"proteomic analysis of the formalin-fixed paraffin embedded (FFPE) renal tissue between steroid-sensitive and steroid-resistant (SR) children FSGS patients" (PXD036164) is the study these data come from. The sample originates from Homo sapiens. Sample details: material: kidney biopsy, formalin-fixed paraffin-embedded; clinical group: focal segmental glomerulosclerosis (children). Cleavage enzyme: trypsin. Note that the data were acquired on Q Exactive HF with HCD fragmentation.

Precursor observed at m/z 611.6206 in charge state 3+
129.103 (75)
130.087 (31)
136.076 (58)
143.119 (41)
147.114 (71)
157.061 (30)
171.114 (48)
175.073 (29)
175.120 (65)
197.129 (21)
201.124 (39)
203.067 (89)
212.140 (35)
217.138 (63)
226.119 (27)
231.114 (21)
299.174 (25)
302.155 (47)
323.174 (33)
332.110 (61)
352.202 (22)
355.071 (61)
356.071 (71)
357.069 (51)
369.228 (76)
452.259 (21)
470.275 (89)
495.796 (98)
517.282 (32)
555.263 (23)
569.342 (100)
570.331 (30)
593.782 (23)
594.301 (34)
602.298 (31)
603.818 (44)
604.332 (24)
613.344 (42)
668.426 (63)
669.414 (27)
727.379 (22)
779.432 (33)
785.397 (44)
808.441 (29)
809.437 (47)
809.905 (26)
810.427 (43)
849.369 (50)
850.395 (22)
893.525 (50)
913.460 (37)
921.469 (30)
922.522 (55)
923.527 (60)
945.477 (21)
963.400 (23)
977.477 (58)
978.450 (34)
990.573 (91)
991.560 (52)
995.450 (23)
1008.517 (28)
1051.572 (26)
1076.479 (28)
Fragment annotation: y1 175.12, y3 369.23, y4 470.28, y5 569.34, y8 893.53, y9 990.57, y9²⁺ 495.80, b2 203.07, b3 332.11, y3-NH3 352.20, y4-H2O 452.26, a2 175.07, int(PPQ) 323.17
Proposed peptide: SDEFGC(cam)M(ox)PPQVVTPPR (99%)
Molecular formula: C78H121N21O26S2
Mass error: +9.1 ppm
Share of listed intensity explained: 29%
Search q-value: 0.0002
From protein: Basement membrane-specific heparan sulfate proteoglycan core protein (HSPG2, P98160)
Position in protein: 398-413
Residues whose order the peaks leave open: S1-D2, F4-M7, P9-V11